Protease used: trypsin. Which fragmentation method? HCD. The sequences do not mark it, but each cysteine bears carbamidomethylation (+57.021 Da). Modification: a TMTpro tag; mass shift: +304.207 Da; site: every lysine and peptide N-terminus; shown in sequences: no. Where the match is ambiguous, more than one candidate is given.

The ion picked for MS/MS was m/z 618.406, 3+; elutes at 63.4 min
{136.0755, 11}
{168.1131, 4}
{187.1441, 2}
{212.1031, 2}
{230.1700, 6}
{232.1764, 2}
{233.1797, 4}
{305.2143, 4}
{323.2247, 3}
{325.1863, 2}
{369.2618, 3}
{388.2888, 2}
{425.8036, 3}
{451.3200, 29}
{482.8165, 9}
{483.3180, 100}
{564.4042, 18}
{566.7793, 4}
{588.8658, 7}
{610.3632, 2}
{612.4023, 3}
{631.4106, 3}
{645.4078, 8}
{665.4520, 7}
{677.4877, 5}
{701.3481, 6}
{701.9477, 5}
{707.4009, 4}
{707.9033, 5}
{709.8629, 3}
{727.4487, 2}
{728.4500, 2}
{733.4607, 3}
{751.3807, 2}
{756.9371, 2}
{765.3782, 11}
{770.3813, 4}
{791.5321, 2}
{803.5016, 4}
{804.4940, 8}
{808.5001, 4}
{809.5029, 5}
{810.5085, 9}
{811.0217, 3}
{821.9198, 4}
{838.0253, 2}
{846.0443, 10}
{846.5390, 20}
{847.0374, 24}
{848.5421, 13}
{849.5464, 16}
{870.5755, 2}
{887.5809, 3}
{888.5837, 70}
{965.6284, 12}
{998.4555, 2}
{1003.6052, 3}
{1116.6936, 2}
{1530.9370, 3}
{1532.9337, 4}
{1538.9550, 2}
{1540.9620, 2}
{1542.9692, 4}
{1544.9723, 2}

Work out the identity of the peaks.
483.3180 (b(3)^2), 888.5837 (y(5)), 451.3200 (y(1)), 564.4042 (y(2)), 965.6284 (b(3)), 645.4078 (b(6)^2), 588.8658 (b(5)^2), 677.4877 (y(3)), 701.9477 (b(7)^2), 305.2143 (tag ion), 369.2618 (b(1)^2), 612.4023 (parent-H2O^3), 425.8036 (b(2)^2), 1003.6052 (y(6)), 325.1863 (internal PNL), 791.5321 (y(4)), 1116.6936 (y(7)), 212.1031 (internal PN)

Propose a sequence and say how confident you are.
KLDPNLLK, 99%

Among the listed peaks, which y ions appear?
y1, y2, y3, y4, y5, y6 and y7.

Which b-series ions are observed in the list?
b1, b2, b3, b5, b6 and b7.

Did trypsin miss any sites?
It contains 1, located after K1.